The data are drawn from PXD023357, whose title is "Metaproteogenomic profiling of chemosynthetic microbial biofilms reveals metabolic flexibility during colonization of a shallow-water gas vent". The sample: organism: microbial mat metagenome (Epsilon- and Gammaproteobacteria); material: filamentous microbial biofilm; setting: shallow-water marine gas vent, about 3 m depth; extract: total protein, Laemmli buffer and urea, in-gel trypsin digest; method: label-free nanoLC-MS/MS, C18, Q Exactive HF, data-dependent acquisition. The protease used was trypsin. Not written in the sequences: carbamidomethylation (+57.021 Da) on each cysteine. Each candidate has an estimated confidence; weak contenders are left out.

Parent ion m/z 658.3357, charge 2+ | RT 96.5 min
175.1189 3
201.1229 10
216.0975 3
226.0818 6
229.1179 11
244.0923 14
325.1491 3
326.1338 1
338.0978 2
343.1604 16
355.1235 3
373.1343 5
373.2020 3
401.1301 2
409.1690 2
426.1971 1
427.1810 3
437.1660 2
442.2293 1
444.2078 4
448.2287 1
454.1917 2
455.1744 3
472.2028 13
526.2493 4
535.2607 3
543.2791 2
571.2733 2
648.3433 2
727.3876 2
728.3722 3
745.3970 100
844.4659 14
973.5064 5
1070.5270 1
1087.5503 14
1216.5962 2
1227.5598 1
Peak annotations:
175.1189	y1
448.2287	y3
535.2607	y4
648.3433	y5
745.3970	y6
373.2020	y6²⁺
844.4659	y7
973.5064	y8
1087.5503	y9
1216.5962	y10
229.1179	b2
343.1604	b3
472.2028	b4
571.2733	b5
727.3876	y6-H2O
728.3722	y6-NH3
1070.5270	y9-NH3
325.1491	b3-H2O
326.1338	b3-NH3
454.1917	b4-H2O
455.1744	b4-NH3
201.1229	a2
444.2078	a4
543.2791	a5
216.0975	internal EN-CO
226.0818	internal EN-H2O
244.0923	internal EN
355.1235	internal ENE-H2O
373.1343	internal ENE
Peptide matches:
1. VENEVPLSSWR, confident
Monoisotopic mass: 1314.6568 Da; Precursor mass error: +0.0 ppm; Share of listed intensity explained: 93%; Order not shown by the fragments: S9-W10